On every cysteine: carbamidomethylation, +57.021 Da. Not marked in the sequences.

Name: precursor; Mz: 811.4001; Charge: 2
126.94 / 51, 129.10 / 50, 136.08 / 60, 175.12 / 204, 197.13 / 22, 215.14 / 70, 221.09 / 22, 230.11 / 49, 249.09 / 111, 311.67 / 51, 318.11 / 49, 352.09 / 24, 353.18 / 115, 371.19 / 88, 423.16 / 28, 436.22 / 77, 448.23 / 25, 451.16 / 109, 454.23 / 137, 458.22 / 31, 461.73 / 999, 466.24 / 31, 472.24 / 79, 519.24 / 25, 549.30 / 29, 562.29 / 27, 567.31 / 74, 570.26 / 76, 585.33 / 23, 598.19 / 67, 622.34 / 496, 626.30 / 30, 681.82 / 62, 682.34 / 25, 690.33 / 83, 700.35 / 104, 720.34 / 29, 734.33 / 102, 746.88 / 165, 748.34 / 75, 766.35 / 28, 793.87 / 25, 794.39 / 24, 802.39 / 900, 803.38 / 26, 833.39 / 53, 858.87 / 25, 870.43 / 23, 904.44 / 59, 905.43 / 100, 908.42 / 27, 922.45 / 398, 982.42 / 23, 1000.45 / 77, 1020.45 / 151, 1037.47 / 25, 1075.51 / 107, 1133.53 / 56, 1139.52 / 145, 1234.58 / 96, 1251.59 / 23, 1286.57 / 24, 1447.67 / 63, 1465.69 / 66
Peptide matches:
  ELQTLDGGADSGFRR: 99%
Modifications: none
Calculated monoisotopic mass: 1620.7856 Da
Mass error: +0.0 ppm
Bonds covered: 8 of 14
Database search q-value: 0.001
Order not fixed by the main ion series: G7-D10, S11-R14
Peak identities:
126.94 / 51 "?", 129.10 / 50 "?", 136.08 / 60 "?", 175.12 / 204 "y1", 197.13 / 22 "?", 215.14 / 70 "a2", 221.09 / 22 "?", 230.11 / 49 "int. QT", 249.09 / 111 "?", 311.67 / 51 "?", 318.11 / 49 "?", 352.09 / 24 "?", 353.18 / 115 "b3-H2O", 371.19 / 88 "b3", 423.16 / 28 "?", 436.22 / 77 "?", 448.23 / 25 "int. SGFR", 451.16 / 109 "?", 454.23 / 137 "b4-H2O", 458.22 / 31 "int. QTLD", 461.73 / 999 "y9(2+)", 466.24 / 31 "?", 472.24 / 79 "b4", 519.24 / 25 "y10(2+)", 549.30 / 29 "?", 562.29 / 27 "?", 567.31 / 74 "b5-H2O", 570.26 / 76 "?", 585.33 / 23 "b5", 598.19 / 67 "?", 622.34 / 496 "y5", 626.30 / 30 "y12(2+)", 681.82 / 62 "y13-NH3(2+)", 682.34 / 25 "b6-H2O", 690.33 / 83 "y13(2+)", 700.35 / 104 "b6", 720.34 / 29 "y6-NH3", 734.33 / 102 "?", 746.88 / 165 "y14(2+)", 748.34 / 75 "?", 766.35 / 28 "?", 793.87 / 25 "?", 794.39 / 24 "?", 802.39 / 900 "parent-H2O(2+)", 803.38 / 26 "?", 833.39 / 53 "?", 858.87 / 25 "?", 870.43 / 23 "?", 904.44 / 59 "y9-H2O", 905.43 / 100 "y9-NH3", 908.42 / 27 "?", 922.45 / 398 "y9", 982.42 / 23 "?", 1000.45 / 77 "b10", 1020.45 / 151 "y10-NH3", 1037.47 / 25 "y10", 1075.51 / 107 "?", 1133.53 / 56 "y11-NH3", 1139.52 / 145 "?", 1234.58 / 96 "y12-NH3", 1251.59 / 23 "y12", 1286.57 / 24 "?", 1447.67 / 63 "b14", 1465.69 / 66 "?"

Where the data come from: Digestion protease: trypsin. Method used for fragmentation: HCD.